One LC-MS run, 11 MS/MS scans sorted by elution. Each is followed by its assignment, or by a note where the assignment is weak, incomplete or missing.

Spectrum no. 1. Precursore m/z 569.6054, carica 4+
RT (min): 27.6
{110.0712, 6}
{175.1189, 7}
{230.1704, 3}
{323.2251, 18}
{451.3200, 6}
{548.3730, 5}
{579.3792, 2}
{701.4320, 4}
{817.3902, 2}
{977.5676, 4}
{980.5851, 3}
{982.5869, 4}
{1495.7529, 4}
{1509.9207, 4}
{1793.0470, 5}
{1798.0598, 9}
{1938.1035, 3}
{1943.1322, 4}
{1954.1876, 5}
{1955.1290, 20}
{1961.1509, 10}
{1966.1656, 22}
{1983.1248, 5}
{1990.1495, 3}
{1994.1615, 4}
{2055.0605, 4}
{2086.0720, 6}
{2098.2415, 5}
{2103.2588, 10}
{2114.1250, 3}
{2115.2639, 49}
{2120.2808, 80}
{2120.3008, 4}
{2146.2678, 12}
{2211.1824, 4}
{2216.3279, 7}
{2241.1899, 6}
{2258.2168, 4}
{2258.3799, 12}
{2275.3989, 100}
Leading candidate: unknown
Measured neutral mass: 2274.392 Da

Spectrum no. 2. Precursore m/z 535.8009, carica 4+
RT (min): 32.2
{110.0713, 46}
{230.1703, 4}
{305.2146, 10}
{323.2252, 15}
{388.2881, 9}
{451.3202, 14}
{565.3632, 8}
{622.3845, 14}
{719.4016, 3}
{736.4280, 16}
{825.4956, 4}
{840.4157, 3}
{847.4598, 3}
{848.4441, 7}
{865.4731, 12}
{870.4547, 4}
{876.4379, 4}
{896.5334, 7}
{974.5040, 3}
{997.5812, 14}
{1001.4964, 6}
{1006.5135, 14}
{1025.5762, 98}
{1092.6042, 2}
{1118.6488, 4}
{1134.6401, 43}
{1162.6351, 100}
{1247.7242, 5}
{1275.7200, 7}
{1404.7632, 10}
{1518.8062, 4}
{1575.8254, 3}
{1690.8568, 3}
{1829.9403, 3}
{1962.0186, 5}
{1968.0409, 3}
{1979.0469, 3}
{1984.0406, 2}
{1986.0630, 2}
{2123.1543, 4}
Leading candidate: (+304.21)-LFNGQQGIIIQNFSTR - fairly high, 85% / anything else - very low, 15%
Cleavages seen: 4 of 15; Measured neutral mass: 2139.174 Da
Ion assignments: 1404.7632 is y12, 1575.8254 is y14 +NG, 565.3632 is b2 +(+304.21)-LF, 736.4280 is b4 +NG, 1162.6351 is b8, 1275.7200 is b9 +I, 719.4016 is b4-NH3, 847.4598 is b5-NH3, 305.2146 is cleaved tag

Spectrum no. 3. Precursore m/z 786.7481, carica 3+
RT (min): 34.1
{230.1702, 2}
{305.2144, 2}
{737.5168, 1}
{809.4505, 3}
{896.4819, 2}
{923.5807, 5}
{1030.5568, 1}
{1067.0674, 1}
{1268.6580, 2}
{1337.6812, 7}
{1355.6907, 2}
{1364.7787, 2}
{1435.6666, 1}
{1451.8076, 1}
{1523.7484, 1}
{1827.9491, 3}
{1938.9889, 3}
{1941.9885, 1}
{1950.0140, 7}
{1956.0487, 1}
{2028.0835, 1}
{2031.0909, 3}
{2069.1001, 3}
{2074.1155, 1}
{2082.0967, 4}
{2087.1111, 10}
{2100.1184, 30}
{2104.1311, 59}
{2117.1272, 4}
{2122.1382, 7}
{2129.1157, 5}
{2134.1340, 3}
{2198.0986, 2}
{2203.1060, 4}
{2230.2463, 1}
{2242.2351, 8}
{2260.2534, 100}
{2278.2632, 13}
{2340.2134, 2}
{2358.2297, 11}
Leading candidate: (+304.21)-K(+304.21)ADS(+79.97)RSESPTC(+57.02)K(+304.21) - medium, 70% / (+304.21)-K(+304.21)ADSRS(+79.97)ESPTC(+57.02)K(+304.21) - very low, 20%
Measured neutral mass: 2357.222 Da
Ion assignments, taking the likeliest candidate: 809.4505 is y4, 896.4819 is y5 +S, 1268.6580 is y8 +RSE, 1435.6666 is y9 +S(+79.97), 737.5168 is b1 +(+304.21)-K(+304.21), 923.5807 is b3 +AD, 1337.6812 is y9-H3PO4, 1523.7484 is y11-H3PO4, 1364.7787 is b7-H3PO4, 1451.8076 is b8-H3PO4, 2358.2297 is precursor, 305.2144 is cleaved tag

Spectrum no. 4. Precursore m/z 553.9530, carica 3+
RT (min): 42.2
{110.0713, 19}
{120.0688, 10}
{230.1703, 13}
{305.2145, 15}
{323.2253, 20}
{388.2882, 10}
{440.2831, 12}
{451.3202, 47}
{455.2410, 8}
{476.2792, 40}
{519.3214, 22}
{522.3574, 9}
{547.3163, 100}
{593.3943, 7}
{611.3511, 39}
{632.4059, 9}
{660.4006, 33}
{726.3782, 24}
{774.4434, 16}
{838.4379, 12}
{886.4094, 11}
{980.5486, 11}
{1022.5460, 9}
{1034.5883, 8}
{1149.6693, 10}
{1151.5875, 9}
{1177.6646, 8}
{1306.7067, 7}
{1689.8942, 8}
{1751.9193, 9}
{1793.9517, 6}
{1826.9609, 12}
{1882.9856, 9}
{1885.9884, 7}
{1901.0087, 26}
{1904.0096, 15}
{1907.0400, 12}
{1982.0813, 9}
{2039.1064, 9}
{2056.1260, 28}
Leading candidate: (+304.21)-GNALNC(+57.02)DC(+57.02)K(+304.21) - high, 99%
Cleavages seen: 7 of 8; Measured neutral mass: 1658.837 Da
Ion assignments: 451.3202 is y1 +K(+304.21), 611.3511 is y2 +C(+57.02), 726.3782 is y3 +D, 886.4094 is y4 +C(+57.02), 476.2792 is b2 +(+304.21)-GN, 547.3163 is b3 +A, 660.4006 is b4 +L, 774.4434 is b5 +N, 519.3214 is a3, 632.4059 is a4, 305.2145 is cleaved tag

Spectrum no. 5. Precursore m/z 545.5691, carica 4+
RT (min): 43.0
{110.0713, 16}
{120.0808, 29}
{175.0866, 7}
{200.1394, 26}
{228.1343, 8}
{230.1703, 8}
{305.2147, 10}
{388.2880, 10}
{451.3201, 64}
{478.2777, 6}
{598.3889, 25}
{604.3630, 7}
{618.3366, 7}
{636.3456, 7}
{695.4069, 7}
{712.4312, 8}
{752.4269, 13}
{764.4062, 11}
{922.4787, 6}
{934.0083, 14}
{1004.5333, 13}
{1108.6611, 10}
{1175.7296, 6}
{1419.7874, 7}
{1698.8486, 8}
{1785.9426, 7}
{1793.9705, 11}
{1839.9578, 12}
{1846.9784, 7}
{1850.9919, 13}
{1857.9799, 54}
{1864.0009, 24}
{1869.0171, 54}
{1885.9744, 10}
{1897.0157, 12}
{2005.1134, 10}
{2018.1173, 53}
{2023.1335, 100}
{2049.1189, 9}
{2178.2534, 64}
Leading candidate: (+304.21)-IADREDEYK(+304.21)K(+304.21) - fairly high, 90%
Cleavages seen: 4 of 9; Measured neutral mass: 2178.247 Da
Ion assignments: 451.3201 is y1 +K(+304.21), 1175.7296 is y4 +EYK(+304.21), 1419.7874 is y6 +ED, 604.3630 is b3 +(+304.21)-IAD, 1004.5333 is b6 +RED, 305.2147 is cleaved tag

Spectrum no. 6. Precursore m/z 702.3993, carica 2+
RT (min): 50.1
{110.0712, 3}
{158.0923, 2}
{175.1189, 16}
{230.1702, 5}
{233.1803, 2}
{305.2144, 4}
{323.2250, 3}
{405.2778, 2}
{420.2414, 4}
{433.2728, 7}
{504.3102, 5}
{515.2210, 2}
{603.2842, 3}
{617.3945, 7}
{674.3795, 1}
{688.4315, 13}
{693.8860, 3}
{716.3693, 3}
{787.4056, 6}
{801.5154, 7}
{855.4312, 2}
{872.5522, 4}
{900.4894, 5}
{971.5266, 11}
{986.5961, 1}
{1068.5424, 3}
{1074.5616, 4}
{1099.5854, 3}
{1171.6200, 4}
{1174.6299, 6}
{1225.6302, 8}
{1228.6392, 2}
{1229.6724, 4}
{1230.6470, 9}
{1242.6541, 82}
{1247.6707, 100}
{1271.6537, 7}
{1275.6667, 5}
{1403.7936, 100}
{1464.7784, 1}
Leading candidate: (+304.21)-QALAIANQDR - high, 99%
Cleavages seen: 8 of 9; Measured neutral mass: 1402.784 Da
Ion assignments: 175.1189 is y1 +R, 603.2842 is y5, 716.3693 is y6 +I, 787.4056 is y7 +A, 900.4894 is y8 +L, 971.5266 is y9 +A, 433.2728 is b1 +(+304.21)-Q, 504.3102 is b2 +A, 617.3945 is b3 +L, 688.4315 is b4 +A, 801.5154 is b5 +I, 872.5522 is b6 +A, 986.5961 is b7 +N, 1229.6724 is b9 +QD, 158.0923 is y1-NH3, 515.2210 is y4-NH3, 405.2778 is a1, 693.8860 is precursor-NH3 2+, 1403.7936 is precursor, 305.2144 is cleaved tag

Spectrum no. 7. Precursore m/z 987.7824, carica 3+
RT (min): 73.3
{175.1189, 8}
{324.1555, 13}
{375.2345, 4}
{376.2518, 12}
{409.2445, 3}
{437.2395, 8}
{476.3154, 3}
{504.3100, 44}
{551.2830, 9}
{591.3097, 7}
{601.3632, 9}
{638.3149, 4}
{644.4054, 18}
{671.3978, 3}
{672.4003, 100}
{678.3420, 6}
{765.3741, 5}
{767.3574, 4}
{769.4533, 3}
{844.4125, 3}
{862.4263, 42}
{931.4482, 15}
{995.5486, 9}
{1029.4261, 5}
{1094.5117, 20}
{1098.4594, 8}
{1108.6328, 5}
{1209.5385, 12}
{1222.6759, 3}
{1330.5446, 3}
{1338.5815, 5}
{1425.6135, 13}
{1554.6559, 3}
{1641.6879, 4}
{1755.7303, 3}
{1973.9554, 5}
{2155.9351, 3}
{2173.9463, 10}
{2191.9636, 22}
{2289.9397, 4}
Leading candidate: (+304.21)-AQPAPPELNSESEDYS(+79.97)PSSSETVR - high, 99%
Cleavages seen: 15 of 23; Measured neutral mass: 2960.325 Da
Ion assignments: 175.1189 is y1 +R, 375.2345 is y3 +TV, 591.3097 is y5 +SE, 678.3420 is y6 +S, 765.3741 is y7 +S, 862.4263 is y8 +P, 1029.4261 is y9 +S(+79.97), 2289.9397 is y20, 376.2518 is b1 +(+304.21)-A, 504.3100 is b2 +Q, 601.3632 is b3 +P, 672.4003 is b4 +A, 769.4533 is b5 +P, 995.5486 is b7 +PE, 1108.6328 is b8 +L, 1222.6759 is b9 +N, 844.4125 is y8-H2O, 931.4482 is y9-H3PO4, 1094.5117 is y10-H3PO4, 1209.5385 is y11-H3PO4, 1338.5815 is y12-H3PO4, 1425.6135 is y13-H3PO4, 1554.6559 is y14-H3PO4, 1641.6879 is y15-H3PO4, 1755.7303 is y16-H3PO4, 2191.9636 is y20-H3PO4, 476.3154 is a2, 644.4054 is a4, 324.1555 is int PPE, 437.2395 is int PPEL, 551.2830 is int PPELN, 638.3149 is int PPELNS

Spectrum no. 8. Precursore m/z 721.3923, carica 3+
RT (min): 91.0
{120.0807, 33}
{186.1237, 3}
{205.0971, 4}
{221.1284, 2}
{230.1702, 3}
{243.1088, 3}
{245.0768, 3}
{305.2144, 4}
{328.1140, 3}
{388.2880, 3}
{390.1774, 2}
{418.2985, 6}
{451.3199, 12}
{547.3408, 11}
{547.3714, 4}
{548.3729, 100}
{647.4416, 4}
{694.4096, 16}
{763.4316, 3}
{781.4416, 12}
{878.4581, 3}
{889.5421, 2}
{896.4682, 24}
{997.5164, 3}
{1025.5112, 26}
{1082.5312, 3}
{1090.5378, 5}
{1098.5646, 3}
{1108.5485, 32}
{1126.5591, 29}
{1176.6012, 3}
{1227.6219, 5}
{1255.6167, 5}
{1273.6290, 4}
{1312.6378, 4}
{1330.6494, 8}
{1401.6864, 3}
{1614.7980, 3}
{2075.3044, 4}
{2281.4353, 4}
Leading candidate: (+304.21)-LEFSDETFGANVPK(+304.21) - high, 99%
Cleavages seen: 13 of 13; Measured neutral mass: 2161.155 Da
Ion assignments: 451.3199 is y1 +K(+304.21), 548.3729 is y2 +P, 647.4416 is y3 +V, 889.5421 is y6 +GAN, 418.2985 is b1 +(+304.21)-L, 547.3408 is b2 +E, 694.4096 is b3 +F, 781.4416 is b4 +S, 896.4682 is b5 +D, 1025.5112 is b6 +E, 1126.5591 is b7 +T, 1273.6290 is b8 +F, 1330.6494 is b9 +G, 1401.6864 is b10 +A, 1614.7980 is b12 +NV, 763.4316 is b4-H2O, 878.4581 is b5-H2O, 1108.5485 is b7-H2O, 1255.6167 is b8-H2O, 1312.6378 is b9-H2O, 997.5164 is a6, 1098.5646 is a7, 205.0971 is int FG, 243.1088 is int GAN, 245.0768 is int DE, 390.1774 is int FGAN, 120.0807 is F immonium, 305.2144 is cleaved tag

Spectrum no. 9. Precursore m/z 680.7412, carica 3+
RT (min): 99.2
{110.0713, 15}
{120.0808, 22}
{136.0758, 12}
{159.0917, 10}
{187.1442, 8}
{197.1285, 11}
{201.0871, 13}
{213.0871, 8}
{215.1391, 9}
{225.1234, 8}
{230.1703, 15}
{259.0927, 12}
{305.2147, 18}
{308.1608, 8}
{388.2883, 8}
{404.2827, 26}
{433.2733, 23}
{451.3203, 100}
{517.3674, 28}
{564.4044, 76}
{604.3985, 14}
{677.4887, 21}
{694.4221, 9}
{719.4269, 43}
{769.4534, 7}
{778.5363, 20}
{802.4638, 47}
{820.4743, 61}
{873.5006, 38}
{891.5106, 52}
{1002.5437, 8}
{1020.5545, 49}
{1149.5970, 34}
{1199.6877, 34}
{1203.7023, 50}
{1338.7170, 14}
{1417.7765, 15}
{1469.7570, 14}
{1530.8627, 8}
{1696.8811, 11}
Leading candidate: (+304.21)-VISDTAEELTLIK(+304.21) - high, 99%
Cleavages seen: 12 of 12; Measured neutral mass: 2039.202 Da
Ion assignments: 451.3203 is y1 +K(+304.21), 564.4044 is y2 +I, 677.4887 is y3 +L, 778.5363 is y4 +T, 404.2827 is b1 +(+304.21)-V, 517.3674 is b2 +I, 604.3985 is b3 +S, 719.4269 is b4 +D, 820.4743 is b5 +T, 891.5106 is b6 +A, 1020.5545 is b7 +E, 1149.5970 is b8 +E, 802.4638 is b5-H2O, 873.5006 is b6-H2O, 1002.5437 is b7-H2O, 187.1442 is int LT-CO, 197.1285 is int LT-H2O, 201.0871 is int AE, 215.1391 is int LT, 259.0927 is int EE, 305.2147 is cleaved tag

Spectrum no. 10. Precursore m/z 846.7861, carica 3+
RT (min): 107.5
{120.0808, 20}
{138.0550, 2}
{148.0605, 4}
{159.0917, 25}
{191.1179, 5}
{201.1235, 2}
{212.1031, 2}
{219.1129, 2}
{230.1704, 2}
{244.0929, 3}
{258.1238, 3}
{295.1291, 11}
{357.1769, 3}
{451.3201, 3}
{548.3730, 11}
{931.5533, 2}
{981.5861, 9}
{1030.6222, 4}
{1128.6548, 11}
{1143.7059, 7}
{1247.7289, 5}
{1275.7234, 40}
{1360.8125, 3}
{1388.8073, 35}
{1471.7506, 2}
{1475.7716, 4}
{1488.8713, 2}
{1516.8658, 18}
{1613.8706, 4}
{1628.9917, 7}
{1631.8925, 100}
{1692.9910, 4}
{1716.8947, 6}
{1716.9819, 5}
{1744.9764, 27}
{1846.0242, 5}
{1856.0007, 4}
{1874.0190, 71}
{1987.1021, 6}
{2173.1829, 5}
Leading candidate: (+304.21)-K(+304.21)EDFFIQDIEIWAFE - high, 99%
Cleavages seen: 12 of 14; Measured neutral mass: 2537.336 Da
Ion assignments: 148.0605 is y1 +E, 295.1291 is y2 +F, 981.5861 is b3 +(+304.21)-K(+304.21)ED, 1128.6548 is b4 +F, 1275.7234 is b5 +F, 1388.8073 is b6 +I, 1516.8658 is b7 +Q, 1631.8925 is b8 +D, 1744.9764 is b9 +I, 1874.0190 is b10 +E, 1987.1021 is b11 +I, 2173.1829 is b12 +W, 1613.8706 is b8-H2O, 1856.0007 is b10-H2O, 1247.7289 is a5, 1360.8125 is a6, 1488.8713 is a7, 1716.9819 is a9, 1846.0242 is a10, 191.1179 is int AF-CO, 219.1129 is int AF, 244.0929 is int QD, 258.1238 is int WA, 357.1769 is int IQD, 120.0808 is F immonium, 159.0917 is W immonium

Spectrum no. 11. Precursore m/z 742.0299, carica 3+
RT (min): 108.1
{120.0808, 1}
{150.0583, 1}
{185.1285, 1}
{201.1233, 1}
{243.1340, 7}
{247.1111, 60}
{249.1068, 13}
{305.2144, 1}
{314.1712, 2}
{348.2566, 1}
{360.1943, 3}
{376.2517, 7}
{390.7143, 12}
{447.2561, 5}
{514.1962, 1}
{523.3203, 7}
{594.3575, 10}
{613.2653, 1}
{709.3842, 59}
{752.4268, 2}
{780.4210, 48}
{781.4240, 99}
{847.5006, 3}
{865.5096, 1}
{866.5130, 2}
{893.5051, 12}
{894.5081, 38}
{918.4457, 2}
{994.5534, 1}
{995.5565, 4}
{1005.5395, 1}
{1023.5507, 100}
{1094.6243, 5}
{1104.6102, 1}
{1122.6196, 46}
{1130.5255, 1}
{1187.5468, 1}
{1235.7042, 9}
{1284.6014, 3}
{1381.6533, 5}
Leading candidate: (+42.01)-MEQTVLVPPGPDSFNFFTR - fairly high, 90%
Cleavages seen: 5 of 18; Measured neutral mass: 2223.068 Da
Ion assignments: 918.4457 is y7, 1130.5255 is y9 +PD, 1187.5468 is y10 +G, 1284.6014 is y11 +P, 1381.6533 is y12 +P, 514.1962 is b4-H2O, 613.2653 is b5-H2O, 120.0808 is F immonium

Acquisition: The sample was obtained from Rattus norvegicus. Experimental condition: material: hippocampus; time: young adult (8 weeks old at start); tmt mix: ethanol gavage and water gavage rats; fraction: 1. Peptides were produced with trypsin as the protease. What were the spectra measured on? Q Exactive HF.